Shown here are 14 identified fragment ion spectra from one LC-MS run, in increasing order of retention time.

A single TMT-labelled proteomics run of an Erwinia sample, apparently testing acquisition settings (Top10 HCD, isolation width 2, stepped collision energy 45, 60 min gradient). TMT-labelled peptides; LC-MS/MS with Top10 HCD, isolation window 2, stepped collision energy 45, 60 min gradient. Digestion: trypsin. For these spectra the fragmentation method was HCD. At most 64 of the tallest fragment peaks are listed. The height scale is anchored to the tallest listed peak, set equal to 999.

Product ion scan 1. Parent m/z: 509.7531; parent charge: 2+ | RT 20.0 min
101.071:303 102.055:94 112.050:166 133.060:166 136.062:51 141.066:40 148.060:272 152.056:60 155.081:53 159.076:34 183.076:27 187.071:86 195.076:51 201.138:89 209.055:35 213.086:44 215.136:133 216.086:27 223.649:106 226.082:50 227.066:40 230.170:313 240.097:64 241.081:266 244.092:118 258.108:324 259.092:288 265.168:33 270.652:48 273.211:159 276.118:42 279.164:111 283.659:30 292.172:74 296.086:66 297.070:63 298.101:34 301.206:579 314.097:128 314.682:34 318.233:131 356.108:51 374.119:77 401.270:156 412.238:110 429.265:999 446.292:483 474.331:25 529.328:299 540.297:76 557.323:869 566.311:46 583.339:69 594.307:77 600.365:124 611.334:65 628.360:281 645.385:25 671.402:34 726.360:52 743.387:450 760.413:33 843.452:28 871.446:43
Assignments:
mz,ion
148.060,y1 +E
276.118,y2 +Q
301.206,b1 +(+229.16)-A
429.265,b2 +Q
557.323,b3 +Q
628.360,b4 +A
743.387,b5 +D
871.446,b6 +Q
258.108,y2-H2O
259.092,y2-NH3
374.119,y3-NH3
412.238,b2-NH3
540.297,b3-NH3
611.334,b4-NH3
726.360,b5-NH3
273.211,a1
401.270,a2
529.328,a3
600.365,a4
843.452,a6
159.076,int(AD-CO)
187.071,int(AD)
244.092,int(DQ)
101.071,immonium Q
102.055,immonium E
230.170,whole tag
Best candidate: (+229.16)-AQQADQE
Confidence: good
Calculated monoisotopic mass: 1017.4930 Da

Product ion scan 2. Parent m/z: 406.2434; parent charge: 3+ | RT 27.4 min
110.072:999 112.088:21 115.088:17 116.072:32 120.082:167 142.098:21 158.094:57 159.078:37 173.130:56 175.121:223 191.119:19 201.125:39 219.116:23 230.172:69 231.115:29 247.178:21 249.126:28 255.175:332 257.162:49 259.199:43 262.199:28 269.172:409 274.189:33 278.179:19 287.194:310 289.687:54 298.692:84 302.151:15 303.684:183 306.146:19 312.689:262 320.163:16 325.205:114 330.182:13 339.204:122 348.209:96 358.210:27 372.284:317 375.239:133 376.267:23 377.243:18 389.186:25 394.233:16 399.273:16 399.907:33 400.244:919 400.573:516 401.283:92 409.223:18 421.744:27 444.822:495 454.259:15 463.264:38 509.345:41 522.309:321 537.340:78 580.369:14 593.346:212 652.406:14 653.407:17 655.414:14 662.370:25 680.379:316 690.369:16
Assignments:
mz,ion
175.121,y1 +R
274.189,y2 +V
375.239,y3 +T
522.309,y4 +F
593.346,y5 +A
680.379,y6 +S
409.223,y7++ +H
287.194,b1 +(+229.16)-G
537.340,b3 +LH
269.172,b3++
312.689,b4++ +S
348.209,b5++ +A
421.744,b6++ +F
158.094,y1-NH3
257.162,y2-NH3
358.210,y3-NH3
662.370,y6-H2O
303.684,b4-H2O++
339.204,b5-H2O++
463.264,b7-H2O++
259.199,a1
372.284,a2
509.345,a3
159.078,int(SA)
173.130,int(TV-CO)
191.119,int(AF-CO)
201.125,int(TV)
219.116,int(AF)
231.115,int(FT-H2O)
249.126,int(FT)
302.151,int(AFT-H2O)
306.146,int(SAF)
320.163,int(AFT)
110.072,immonium H
112.088,immonium R-NH3
120.082,immonium F
230.172,whole tag
Best candidate: (+229.16)-GLHSAFTVR
Confidence: firm
Calculated monoisotopic mass: 1215.6927 Da

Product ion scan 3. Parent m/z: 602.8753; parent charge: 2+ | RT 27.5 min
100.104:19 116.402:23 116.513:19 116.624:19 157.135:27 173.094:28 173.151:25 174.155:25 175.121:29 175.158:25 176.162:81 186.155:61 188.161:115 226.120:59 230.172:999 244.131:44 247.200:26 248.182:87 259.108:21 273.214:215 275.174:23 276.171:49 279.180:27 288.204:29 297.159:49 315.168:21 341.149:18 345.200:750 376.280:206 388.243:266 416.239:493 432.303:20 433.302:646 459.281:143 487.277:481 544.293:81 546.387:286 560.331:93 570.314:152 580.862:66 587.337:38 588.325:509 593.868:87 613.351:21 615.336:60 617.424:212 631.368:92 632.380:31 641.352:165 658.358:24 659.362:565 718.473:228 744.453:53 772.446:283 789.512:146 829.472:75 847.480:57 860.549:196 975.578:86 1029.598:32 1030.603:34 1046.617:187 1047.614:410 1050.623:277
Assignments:
mz,ion
376.280,y1 +K(+229.16)
433.302,y2 +G
546.387,y3 +I
617.424,y4 +A
718.473,y5 +T
789.512,y6 +A
860.549,y7 +A
345.200,b1 +(+229.16)-D
416.239,b2 +A
487.277,b3 +A
588.325,b4 +T
659.362,b5 +A
772.446,b6 +I
829.472,b7 +G
570.314,b4-H2O
641.352,b5-H2O
388.243,a2
459.281,a3
560.331,a4
631.368,a5
744.453,a6
593.868,prec-H2O++
173.094,int(AT)
226.120,int(AAT-H2O)
244.131,int(AAT)
315.168,int(AATA)
230.172,whole tag
Best candidate: (+229.16)-DAATAIGK(+229.16)
Confidence: firm
Calculated monoisotopic mass: 1203.7229 Da

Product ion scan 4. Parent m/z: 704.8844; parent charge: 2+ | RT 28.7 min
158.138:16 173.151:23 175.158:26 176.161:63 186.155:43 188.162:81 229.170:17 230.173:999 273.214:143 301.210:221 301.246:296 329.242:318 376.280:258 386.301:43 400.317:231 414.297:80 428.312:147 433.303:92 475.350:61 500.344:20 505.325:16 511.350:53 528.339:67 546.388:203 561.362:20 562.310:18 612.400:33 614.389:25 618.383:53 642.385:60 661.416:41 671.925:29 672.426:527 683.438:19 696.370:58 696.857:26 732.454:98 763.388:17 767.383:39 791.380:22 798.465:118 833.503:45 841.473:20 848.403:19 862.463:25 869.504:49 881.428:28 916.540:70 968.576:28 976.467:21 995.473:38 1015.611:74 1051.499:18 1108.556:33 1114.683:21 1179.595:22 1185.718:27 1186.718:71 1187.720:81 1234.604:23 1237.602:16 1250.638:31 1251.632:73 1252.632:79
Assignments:
mz,ion
376.280,y1 +K[+229.1629]
433.303,y2 +G
561.362,y3 +Q
618.383,y4 +G
767.383,y5 +C[+45.9877]
881.428,y6 +N
995.473,y7 +N
1108.556,y8 +L
301.210,b1 +[+229.1629]-A
414.297,b2 +L
528.339,b3 +N
642.385,b4 +N
791.380,b5 +C[+45.9877]
848.403,b6 +G
976.467,b7 +Q
273.214,a1
386.301,a2
500.344,a3
614.389,a4
763.388,a5
696.370,prec-NH3++
230.173,whole tag
Best candidate: [+229.1629]-ALNNC[+45.9877]GQGK[+229.1629]
Confidence: good

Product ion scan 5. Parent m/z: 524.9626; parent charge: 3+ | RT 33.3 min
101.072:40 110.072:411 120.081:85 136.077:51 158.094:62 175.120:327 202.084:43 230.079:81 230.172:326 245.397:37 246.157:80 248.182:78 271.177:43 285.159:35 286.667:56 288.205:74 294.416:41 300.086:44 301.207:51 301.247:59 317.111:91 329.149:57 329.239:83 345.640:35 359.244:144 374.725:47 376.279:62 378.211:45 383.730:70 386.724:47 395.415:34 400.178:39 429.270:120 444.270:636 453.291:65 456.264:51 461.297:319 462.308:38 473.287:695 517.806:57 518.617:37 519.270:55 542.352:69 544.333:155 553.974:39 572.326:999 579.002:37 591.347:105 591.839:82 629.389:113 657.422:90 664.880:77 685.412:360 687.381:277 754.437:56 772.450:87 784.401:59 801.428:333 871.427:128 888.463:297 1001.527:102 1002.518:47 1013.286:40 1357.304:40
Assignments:
mz,ion
175.120,y1 +R
288.205,y2 +I
359.244,y3 +A
473.287,y4 +N
687.381,y6 +DV
801.428,y7 +N
888.463,y8 +S
329.239,b1 +(+229.16)-V
444.270,b2 +D
572.326,b3 +Q
685.412,b4 +L
772.450,b5 +S
1001.527,b7 +ND
158.094,y1-NH3
271.177,y2-NH3
456.264,y4-NH3
784.401,y7-NH3
871.427,y8-NH3
754.437,b5-H2O
301.247,a1
544.333,a3
657.422,a4
202.084,int(SN)
230.079,int(ND)
285.159,int(VNA)
317.111,int(SND)
329.149,int(NDV)
101.072,immonium Q
230.172,whole tag
Best candidate: (+229.16)-VDQLSNDVNAIR
Confidence: firm
Calculated monoisotopic mass: 1571.8470 Da

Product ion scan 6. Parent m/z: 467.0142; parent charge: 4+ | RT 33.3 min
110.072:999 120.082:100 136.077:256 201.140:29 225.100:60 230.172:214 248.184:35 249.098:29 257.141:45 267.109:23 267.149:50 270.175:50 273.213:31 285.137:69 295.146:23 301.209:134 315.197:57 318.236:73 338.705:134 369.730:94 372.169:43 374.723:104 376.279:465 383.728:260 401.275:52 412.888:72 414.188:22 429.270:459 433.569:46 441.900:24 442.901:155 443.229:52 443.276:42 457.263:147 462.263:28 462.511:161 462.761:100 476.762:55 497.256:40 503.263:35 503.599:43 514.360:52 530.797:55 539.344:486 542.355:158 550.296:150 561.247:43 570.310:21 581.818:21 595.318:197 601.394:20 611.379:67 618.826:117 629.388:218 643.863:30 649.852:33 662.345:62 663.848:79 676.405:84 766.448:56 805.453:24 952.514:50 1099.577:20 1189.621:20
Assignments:
mz,ion
376.279,y1 +K(+229.16)
539.344,y2 +Y
270.175,y2++
676.405,y3 +H
338.705,y3++
805.453,y4 +E
952.514,y5 +F
476.762,y5++
1099.577,y6 +F
550.296,y6++
618.826,y7++ +H
412.888,y7+++
662.345,y8++ +S
441.900,y8+++
301.209,b1 +(+229.16)-A
429.270,b2 +Q
542.355,b3 +I
629.388,b4 +S
766.448,b5 +H
383.728,b5++
457.263,b6++ +F
530.797,b7++ +F
1189.621,b8 +E
595.318,b8++
663.848,b9++ +H
442.901,b9+++
497.256,b10+++ +Y
611.379,b4-H2O
374.723,b5-H2O++
273.213,a1
401.275,a2
514.360,a3
601.394,a4
462.511,prec-H2O++++
462.761,prec-NH3++++
225.100,int(SH)
249.098,int(EH-H2O)
257.141,int(HF-CO)
267.109,int(EH)
267.149,int(FF-CO)
285.137,int(HF)
295.146,int(FF)
372.169,int(SHF)
561.247,int(HFFE)
110.072,immonium H
120.082,immonium F
136.077,immonium Y
230.172,whole tag
Best candidate: (+229.16)-AQISHFFEHYK(+229.16)
Confidence: firm
Calculated monoisotopic mass: 1864.0037 Da

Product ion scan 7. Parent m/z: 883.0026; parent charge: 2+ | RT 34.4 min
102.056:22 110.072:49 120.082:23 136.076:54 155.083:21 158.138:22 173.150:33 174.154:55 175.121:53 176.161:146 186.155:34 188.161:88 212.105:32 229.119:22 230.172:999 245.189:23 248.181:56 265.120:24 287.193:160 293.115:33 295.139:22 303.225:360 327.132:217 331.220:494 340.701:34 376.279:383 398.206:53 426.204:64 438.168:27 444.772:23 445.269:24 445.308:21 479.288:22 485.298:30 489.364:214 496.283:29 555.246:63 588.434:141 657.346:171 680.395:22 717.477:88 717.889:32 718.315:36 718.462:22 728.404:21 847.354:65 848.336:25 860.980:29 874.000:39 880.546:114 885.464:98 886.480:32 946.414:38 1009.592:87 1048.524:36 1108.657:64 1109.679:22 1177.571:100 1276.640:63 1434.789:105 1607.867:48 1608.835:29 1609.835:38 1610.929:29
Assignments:
mz,ion
376.279,y1 +K(+229.16)
489.364,y2 +L
588.434,y3 +V
717.477,y4 +E
880.546,y5 +Y
1009.592,y6 +E
1108.657,y7 +V
1434.789,y11
717.889,y11++
331.220,b1 +(+229.16)-T
485.298,b3 +PG
657.346,b5 +GD
885.464,b7 +VE
1048.524,b8 +Y
1177.571,b9 +E
1276.640,b10 +V
303.225,a1
874.000,prec-H2O++
155.083,int(PG)
212.105,int(PGG)
229.119,int(VE)
265.120,int(EY-CO)
293.115,int(EY)
327.132,int(PGGD)
426.204,int(PGGDV)
555.246,int(PGGDVE)
102.056,immonium E
136.076,immonium Y
230.172,whole tag
Best candidate: (+229.16)-TPGGDVEYEVLK(+229.16)
Confidence: firm
Calculated monoisotopic mass: 1763.9711 Da

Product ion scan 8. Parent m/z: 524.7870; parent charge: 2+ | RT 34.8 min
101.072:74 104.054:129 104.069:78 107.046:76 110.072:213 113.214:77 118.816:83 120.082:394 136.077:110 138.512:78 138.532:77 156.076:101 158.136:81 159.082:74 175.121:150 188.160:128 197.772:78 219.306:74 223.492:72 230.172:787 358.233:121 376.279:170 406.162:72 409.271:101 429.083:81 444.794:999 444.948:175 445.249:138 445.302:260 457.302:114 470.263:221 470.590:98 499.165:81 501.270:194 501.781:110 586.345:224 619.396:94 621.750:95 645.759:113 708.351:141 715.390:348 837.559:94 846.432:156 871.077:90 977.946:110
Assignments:
mz,ion
358.233,b1 +(+229.16)-Q
457.302,b2 +V
586.345,b3 +E
715.390,b4 +E
846.432,b5 +M
101.072,immonium Q
104.054,immonium M
230.172,whole tag
Best candidate: (+229.16)-QVEEMLA
Confidence: good
Calculated monoisotopic mass: 1047.5473 Da

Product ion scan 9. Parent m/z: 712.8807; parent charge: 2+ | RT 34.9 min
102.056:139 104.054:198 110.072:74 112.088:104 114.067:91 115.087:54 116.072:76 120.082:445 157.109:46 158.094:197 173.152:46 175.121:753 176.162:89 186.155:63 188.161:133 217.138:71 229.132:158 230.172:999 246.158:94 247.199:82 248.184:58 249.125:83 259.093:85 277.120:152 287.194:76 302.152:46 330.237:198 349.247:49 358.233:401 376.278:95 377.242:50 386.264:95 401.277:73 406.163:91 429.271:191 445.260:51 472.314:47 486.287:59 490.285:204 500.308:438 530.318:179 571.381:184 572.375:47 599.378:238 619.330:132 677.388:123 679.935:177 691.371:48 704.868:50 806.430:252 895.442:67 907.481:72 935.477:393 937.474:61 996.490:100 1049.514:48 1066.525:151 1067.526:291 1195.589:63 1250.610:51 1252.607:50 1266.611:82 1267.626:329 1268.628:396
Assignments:
mz,ion
175.121,y1 +R
246.158,y2 +A
490.285,y4 +MI
619.330,y5 +E
895.442,y7 +FE
996.490,y8 +T
1067.526,y9 +A
358.233,b1 +(+229.16)-Q
429.271,b2 +A
530.318,b3 +T
677.388,b4 +F
806.430,b5 +E
935.477,b6 +E
1066.525,b7 +M
157.109,y1-H2O
158.094,y1-NH3
229.132,y2-NH3
1049.514,y9-H2O
330.237,a1
401.277,a2
907.481,a6
249.125,int(TF)
259.093,int(EE)
277.120,int(FE)
406.163,int(FEE)
102.056,immonium E
104.054,immonium M
112.088,immonium R-NH3
120.082,immonium F
230.172,whole tag
Best candidate: (+229.16)-QATFEEMIAR
Confidence: firm
Calculated monoisotopic mass: 1423.7332 Da

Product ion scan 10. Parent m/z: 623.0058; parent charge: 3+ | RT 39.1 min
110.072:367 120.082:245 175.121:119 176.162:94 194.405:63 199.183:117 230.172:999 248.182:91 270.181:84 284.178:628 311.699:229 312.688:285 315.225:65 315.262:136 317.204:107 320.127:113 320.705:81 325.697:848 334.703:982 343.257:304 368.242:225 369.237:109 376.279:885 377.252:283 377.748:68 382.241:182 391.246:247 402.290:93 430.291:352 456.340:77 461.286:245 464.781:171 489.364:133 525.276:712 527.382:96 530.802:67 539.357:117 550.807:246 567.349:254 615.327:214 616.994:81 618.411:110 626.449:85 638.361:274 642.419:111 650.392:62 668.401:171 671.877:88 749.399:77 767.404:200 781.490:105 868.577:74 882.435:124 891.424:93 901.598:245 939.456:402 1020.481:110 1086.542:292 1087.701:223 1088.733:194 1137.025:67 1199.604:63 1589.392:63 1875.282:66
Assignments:
mz,ion
376.279,y1 +K[+229.1629]
525.276,y2 +C[+45.9877]
638.361,y3 +L
767.404,y4 +E
882.435,y5 +D
939.456,y6 +G
1199.604,y8 +LF
317.204,b1 +[+229.1629]-S
430.291,b2 +L
567.349,b3 +H
284.178,b3++
668.401,b4 +T
334.703,b4++
781.490,b5 +L
391.246,b5++
464.781,b6++ +F
550.807,b8++ +GD
615.327,b9++ +E
671.877,b10++ +L
749.399,y4-H2O
650.392,b4-H2O
325.697,b4-H2O++
382.241,b5-H2O++
402.290,a2
539.357,a3
616.994,prec-H2O+++
320.127,int(FGD)
110.072,immonium H
120.082,immonium F
230.172,whole tag
Best candidate: [+229.1629]-SLHTLFGDELC[+45.9877]K[+229.1629]
Confidence: good

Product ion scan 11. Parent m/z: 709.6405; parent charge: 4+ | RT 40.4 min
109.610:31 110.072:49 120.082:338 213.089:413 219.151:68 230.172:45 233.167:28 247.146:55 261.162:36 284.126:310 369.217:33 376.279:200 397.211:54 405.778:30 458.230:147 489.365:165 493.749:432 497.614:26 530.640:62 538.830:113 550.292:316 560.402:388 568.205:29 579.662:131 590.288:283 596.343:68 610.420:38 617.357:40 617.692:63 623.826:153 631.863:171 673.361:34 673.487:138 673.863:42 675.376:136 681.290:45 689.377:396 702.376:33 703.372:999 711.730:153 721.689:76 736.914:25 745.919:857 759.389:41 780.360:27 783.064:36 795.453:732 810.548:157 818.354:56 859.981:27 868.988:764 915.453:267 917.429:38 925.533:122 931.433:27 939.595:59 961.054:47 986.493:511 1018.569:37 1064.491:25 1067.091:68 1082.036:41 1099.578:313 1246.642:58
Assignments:
mz,ion
376.279,y1 +K(+229.16)
489.365,y2 +I
560.402,y3 +A
673.487,y4 +I
810.548,y5 +H
405.778,y5++
939.595,y6 +E
538.830,y7++ +H
596.343,y8++ +D
631.863,y9++ +A
689.377,y10++ +D
745.919,y11++ +I
497.614,y11+++
795.453,y12++ +V
530.640,y12+++
868.988,y13++ +F
579.662,y13+++
925.533,y14++ +L
617.357,y14+++
961.054,y15++ +A
1018.569,y16++ +D
1067.091,y17++ +P
711.730,y17+++
590.288,b4
703.372,b5 +L
915.453,b7 +PD
986.493,b8 +A
1099.578,b9 +L
1246.642,b10 +F
1082.036,b18++
721.689,b18+++
759.389,b19+++ +I
783.064,b20+++ +A
736.914,y11-H2O++
859.981,y13-H2O++
458.230,b2-H2O
675.376,a5
213.089,int(PD)
219.151,int(FV-CO)
233.167,int(LF-CO)
247.146,int(FV)
261.162,int(LF)
284.126,int(PDA)
397.211,int(LPDA)
110.072,immonium H
120.082,immonium F
230.172,whole tag
617.692,y14+++ isotope
Best candidate: (+229.16)-DMGGLPDALFVIDADHEHIAIK(+229.16)
Confidence: firm
Calculated monoisotopic mass: 2834.5042 Da

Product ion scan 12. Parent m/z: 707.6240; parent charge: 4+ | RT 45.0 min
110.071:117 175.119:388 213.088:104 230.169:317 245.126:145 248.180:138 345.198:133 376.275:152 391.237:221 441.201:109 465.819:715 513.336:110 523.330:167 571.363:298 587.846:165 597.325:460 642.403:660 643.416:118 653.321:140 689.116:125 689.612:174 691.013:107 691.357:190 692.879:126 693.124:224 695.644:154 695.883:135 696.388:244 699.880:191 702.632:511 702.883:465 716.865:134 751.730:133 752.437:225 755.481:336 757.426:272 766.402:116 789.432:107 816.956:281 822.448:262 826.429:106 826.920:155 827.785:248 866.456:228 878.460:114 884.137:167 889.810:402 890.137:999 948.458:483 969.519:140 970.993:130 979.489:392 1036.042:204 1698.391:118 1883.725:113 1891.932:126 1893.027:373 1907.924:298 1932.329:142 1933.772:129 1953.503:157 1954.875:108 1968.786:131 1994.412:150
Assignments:
mz,ion
376.275,y1 +K[+229.1629]
513.336,y2 +H
716.865,y10++
766.402,y11++ +V
1036.042,y16++
691.013,y16+++
571.363,b3 +[+229.1629]-ELV
642.403,b4 +A
757.426,b5 +D
969.519,b7 +PD
755.481,y4-H2O
110.071,immonium H
230.169,whole tag
Best candidate: [+229.1629]-ELVADPDIDVVDIC[+45.9877]APNFLHK[+229.1629]
Confidence: good

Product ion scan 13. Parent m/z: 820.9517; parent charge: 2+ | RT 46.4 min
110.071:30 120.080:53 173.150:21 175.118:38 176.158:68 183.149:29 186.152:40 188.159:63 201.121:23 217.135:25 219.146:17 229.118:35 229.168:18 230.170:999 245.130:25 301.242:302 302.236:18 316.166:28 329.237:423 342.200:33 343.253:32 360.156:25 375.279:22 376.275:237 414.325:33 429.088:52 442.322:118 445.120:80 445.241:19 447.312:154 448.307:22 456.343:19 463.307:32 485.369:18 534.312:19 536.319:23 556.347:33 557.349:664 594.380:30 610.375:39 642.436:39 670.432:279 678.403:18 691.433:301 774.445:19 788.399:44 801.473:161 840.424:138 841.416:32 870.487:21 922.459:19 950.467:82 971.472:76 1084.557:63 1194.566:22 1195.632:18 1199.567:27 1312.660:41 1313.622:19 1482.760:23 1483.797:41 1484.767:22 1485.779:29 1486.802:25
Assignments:
mz,ion
376.275,y1 +K[+229.1629]
447.312,y2 +A
594.380,y3 +F
691.433,y4 +P
840.424,y5 +C[+45.9877]
971.472,y6 +M
1084.557,y7 +L
1312.660,y9 +ID
329.237,b1 +[+229.1629]-V
442.322,b2 +I
557.349,b3 +D
670.432,b4 +L
801.473,b5 +M
950.467,b6 +C[+45.9877]
301.242,a1
414.325,a2
642.436,a4
201.121,int(ID-CO)
217.135,int(LM-CO)
229.118,int(ID)
245.130,int(LM)
316.166,int(PFA)
342.200,int(IDL)
360.156,int(DLM)
120.080,immonium F
230.170,whole tag
Best candidate: [+229.1629]-VIDLMC[+45.9877]PFAK[+229.1629]
Confidence: good

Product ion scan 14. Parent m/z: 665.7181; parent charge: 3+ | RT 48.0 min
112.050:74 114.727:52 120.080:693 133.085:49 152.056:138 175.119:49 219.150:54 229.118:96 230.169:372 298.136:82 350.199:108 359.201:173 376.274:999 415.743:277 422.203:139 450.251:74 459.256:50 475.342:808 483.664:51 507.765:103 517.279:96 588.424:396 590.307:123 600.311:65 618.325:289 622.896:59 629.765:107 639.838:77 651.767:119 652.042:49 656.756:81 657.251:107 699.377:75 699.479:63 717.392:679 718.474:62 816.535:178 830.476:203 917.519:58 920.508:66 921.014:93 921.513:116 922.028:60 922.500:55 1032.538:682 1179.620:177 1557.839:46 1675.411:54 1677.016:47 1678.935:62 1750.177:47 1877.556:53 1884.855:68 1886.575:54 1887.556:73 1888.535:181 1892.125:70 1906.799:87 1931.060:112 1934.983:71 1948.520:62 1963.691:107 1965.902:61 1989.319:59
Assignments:
mz,ion
376.274,y1 +K(+229.16)
475.342,y2 +V
588.424,y3 +L
816.535,y5 +VE
1678.935,y13
517.279,b3 +(+229.16)-SAE
618.325,b4 +T
717.392,b5 +V
830.476,b6 +L
917.519,b7 +S
1032.538,b8 +D
600.311,b4-H2O
699.377,b5-H2O
229.118,int(VE)
120.080,immonium F
230.169,whole tag
Best candidate: (+229.16)-SAETVLSDFVELVK(+229.16)
Confidence: good
Calculated monoisotopic mass: 1994.1342 Da